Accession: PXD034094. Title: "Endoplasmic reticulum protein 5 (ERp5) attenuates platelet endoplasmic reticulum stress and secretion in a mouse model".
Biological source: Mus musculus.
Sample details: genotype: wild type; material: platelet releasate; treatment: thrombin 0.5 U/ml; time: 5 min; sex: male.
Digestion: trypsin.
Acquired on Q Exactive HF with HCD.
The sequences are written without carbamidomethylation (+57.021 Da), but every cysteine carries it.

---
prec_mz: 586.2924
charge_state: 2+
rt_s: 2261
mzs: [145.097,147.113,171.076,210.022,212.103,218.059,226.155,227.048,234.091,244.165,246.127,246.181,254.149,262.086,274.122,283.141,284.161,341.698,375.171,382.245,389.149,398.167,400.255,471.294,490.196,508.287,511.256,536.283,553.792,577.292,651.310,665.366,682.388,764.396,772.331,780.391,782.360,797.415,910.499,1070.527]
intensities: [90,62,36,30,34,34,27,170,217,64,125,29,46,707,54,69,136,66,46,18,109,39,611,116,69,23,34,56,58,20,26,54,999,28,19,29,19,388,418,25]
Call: TCLDPNAPGVK
Confidence: 99%
Modifications: only the fixed ones
Elemental formula: C49H82N14O17S
Calculated mass: 1170.5703 Da
Precursor error: -0.1 ppm
Bond coverage: 8 of 10
Source protein: Chemokine subfamily B Cys-X-Cys (Ppbp, Q9EQI5)
Position in protein: 93-103
Species: Mus musculus
Measured neutral mass: 1170.570 Da
Residues whose order the peaks leave open: P5-N6, P8-G9
Peak labels: 147.113 y1 | 246.181 y2 | 400.255 y4 | 471.294 y5 | 682.388 y7 | 341.698 y7++ | 797.415 y8 | 910.499 y9 | 1070.527 y10 | 262.086 b2 | 375.171 b3 | 490.196 b4 | 772.331 b7 | 382.245 y4-H2O | 665.366 y7-NH3 | 780.391 y8-NH3 | 234.091 a2 | 577.292 p-H2O++ | 212.103 internal-PN | 246.127 internal-CL-CO | 254.149 internal-PGV | 274.122 internal-CL | 283.141 internal-PNA | 389.149 internal-CLD | 398.167 internal-DPNA | 536.283 internal-PNAPGV